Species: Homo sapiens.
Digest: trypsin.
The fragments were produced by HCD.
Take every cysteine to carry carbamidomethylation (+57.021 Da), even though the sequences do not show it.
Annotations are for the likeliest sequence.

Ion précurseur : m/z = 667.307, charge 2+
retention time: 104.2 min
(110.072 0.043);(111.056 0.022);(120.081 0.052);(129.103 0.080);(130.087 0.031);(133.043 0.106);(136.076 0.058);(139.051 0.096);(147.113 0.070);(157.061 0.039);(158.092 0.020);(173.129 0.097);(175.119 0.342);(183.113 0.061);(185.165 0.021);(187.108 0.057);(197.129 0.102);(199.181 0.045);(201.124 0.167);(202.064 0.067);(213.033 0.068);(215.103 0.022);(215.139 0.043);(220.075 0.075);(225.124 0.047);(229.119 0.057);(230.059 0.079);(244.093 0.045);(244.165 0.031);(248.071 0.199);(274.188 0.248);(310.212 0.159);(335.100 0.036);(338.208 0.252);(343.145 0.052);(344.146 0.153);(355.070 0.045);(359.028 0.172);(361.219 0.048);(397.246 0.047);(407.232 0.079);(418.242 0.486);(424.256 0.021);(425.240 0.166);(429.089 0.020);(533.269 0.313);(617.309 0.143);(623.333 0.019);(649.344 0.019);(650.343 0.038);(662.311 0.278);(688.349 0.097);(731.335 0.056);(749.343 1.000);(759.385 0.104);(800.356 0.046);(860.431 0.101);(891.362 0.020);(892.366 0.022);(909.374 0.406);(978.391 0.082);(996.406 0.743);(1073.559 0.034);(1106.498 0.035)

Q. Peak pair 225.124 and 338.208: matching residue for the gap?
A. Peak-to-peak difference 113.084; matches leucine or isoleucine (L/I), residue mass 113.084.

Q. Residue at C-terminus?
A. R, that is, arginine.

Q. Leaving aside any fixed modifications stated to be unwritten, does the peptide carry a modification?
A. Affirmative: cyclisation to pyroglutamate on the N-terminus.

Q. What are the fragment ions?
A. 175.12 y1, 274.19 y2, 361.22 y3, 418.24 y4, 533.27 y5, 662.31 y6, 749.34 y7, 909.37 y8, 996.41 y9, 225.12 b2, 338.21 b3, 425.24 b4, 158.09 y1-NH3, 731.34 y7-H2O, 891.36 y8-H2O, 978.39 y9-H2O, 407.23 b4-H2O, 197.13 a2, 310.21 a3, 397.25 a4, 173.13 internal IS-CO, 183.11 internal IS-H2O, 187.11 internal SV, 201.12 internal IS, 220.08 internal SC-CO, 230.06 internal SC-H2O, 248.07 internal SC, 335.10 internal SCS, 133.04 immonium C(cam), 892.37 y8-H2O isotope

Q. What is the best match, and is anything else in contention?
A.
- (-17.03)-QLISCSEDGSVR [99%]

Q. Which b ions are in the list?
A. b2, b3 and b4.